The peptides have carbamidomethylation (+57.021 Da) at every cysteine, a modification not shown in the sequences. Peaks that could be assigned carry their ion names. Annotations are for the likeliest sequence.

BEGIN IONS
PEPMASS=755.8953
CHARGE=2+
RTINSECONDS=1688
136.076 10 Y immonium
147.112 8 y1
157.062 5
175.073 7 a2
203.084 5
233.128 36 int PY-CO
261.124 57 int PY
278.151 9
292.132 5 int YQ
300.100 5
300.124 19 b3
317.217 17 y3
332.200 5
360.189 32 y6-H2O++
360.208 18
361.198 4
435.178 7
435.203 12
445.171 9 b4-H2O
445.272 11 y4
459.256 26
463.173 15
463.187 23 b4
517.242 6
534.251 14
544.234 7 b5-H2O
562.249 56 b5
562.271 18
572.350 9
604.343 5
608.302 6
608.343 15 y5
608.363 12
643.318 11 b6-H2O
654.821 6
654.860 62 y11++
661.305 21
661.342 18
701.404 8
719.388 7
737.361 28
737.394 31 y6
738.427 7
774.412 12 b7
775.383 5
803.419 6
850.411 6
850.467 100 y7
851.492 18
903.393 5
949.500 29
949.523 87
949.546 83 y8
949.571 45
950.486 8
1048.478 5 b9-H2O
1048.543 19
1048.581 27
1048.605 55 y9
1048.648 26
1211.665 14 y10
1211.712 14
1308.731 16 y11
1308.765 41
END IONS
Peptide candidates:
  SDPYVVIEYQGLK, probability 99%
Precursor mass error: +3.0 ppm; Explained intensity: 54%; Cleavages seen: 10 of 12; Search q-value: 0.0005; Organism: Opisthorchis viverrini; Residues whose order the peaks leave open: S1-D2, G11-L12

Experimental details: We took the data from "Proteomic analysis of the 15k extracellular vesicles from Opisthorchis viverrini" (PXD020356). Sample organism: Opisthorchis viverrini. The study characterises the proteome of the larger extracellular vesicles (microvesicles pelleting at 15,000 g) released by the liver fluke Opisthorchis viverrini. Vesicles were split into surface-exposed peptides, luminal cargo and membrane-associated proteins, and each fraction was analysed by LC-MS/MS. Peptides were generated by digestion with trypsin. Acquisition was done on TripleTOF 6600.